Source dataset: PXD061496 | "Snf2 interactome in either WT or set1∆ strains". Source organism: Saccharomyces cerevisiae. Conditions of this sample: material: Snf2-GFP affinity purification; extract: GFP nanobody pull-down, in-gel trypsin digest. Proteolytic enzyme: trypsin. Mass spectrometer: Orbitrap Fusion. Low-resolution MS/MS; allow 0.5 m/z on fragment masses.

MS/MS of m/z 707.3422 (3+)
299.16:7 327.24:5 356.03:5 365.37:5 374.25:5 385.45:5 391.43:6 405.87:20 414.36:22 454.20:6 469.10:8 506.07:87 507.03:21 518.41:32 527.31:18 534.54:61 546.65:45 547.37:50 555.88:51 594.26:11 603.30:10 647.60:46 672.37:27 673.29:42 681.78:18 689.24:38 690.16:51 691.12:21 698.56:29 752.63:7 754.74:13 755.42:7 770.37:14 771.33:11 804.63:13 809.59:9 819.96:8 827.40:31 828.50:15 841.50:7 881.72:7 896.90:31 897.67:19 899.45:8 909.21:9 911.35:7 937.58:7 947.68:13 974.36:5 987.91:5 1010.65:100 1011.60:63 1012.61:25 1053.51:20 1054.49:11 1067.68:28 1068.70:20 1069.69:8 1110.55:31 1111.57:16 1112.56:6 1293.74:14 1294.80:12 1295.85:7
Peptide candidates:
* [+57.0215]-NEHGM[+15.9949]NAPSVPEFIYLTK: 0.15
* NEH[+57.0215]GM[+15.9949]NAPSVPEFIYLTK: 0.10
* NE[+57.0215]HGM[+15.9949]NAPSVPEFIYLTK: 0.10
Precursor neutral mass: 2119.005 Da
Peak assignments for the leading candidate: {"y8": 1010.65, "y11": 1293.74, "y11^2": 647.60, "b7": 827.40, "b7^2": 414.36, "b10": 1110.55, "b17^2": 987.91, "y14-H2O^2": 804.63, "y8^2 or b9^2": 506.07, "b7 13C": 828.50, "y8 13C": 1011.60, "b10 13C": 1111.57, "y11 13C": 1294.80}